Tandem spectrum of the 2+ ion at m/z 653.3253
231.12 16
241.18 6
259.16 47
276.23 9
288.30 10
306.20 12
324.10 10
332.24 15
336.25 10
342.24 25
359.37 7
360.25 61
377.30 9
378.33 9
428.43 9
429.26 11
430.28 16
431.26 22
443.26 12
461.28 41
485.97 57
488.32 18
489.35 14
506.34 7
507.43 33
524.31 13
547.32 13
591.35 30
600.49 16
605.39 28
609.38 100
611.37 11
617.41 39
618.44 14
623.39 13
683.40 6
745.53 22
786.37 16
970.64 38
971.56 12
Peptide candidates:
1) YD[Carbamidomethyl]PQKEAELR - 0.45
2) [Carbamidomethyl]-YDPQKEAELR - 0.25
3) other - 0.30
Same sequence; the site is what is uncertain.
Observed mass: 1304.636 Da
Marked peaks (top candidate): 288.30 (y2), 336.25 (b2), 485.97 (y8^2), 488.32 (y4), 617.41 (y5), 618.44 (y5 isotope), 745.53 (y6), 970.64 (y8), 971.56 (y8 isotope)

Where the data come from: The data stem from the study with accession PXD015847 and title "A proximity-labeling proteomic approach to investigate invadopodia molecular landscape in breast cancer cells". Sample from Homo sapiens. Enzymatic digestion was performed using trypsin. Run on LTQ Orbitrap Velos. Fragment tolerance: 0.5 m/z.